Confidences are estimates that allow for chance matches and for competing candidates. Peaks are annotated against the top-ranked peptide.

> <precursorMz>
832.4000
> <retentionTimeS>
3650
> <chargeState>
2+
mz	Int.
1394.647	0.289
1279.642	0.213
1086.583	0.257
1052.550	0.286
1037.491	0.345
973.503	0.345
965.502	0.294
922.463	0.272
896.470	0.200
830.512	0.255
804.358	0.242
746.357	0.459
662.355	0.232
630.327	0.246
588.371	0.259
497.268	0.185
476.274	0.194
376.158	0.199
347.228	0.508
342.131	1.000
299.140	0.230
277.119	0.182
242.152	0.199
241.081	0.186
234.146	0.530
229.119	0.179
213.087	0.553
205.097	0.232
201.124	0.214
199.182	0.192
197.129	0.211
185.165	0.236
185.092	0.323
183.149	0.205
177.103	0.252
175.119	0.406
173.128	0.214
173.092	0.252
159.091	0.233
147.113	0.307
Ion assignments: internal PDE (342.13), y2 (234.15), y3 (347.23), y12²⁺ (746.36), y8-CH4SO (973.50), y8 (1037.49), y1 (147.11), y11 (1394.65), y7 (922.46), y9-CH4SO (1086.58), b2 (173.09), immonium W (159.09), y5 (662.36), y10 (1279.64), a3 (242.15), y4 (476.27)
Suggested sequence: ATPDEIDM[+15.9949]LWELSK (very strong, 99%)
Bond coverage: 10 of 13; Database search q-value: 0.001; Neutral mass: 1662.785 Da; Stretches of unproven order: A1-T2, E5-I6, M8-L9

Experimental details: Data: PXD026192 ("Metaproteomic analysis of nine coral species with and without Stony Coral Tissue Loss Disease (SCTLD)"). Conditions of this sample: organism: Colpophyllia natans; material: coral nubbin (tissue with skeleton). Protein cleavage by trypsin. The mass spectrometer was Orbitrap Fusion Lumos.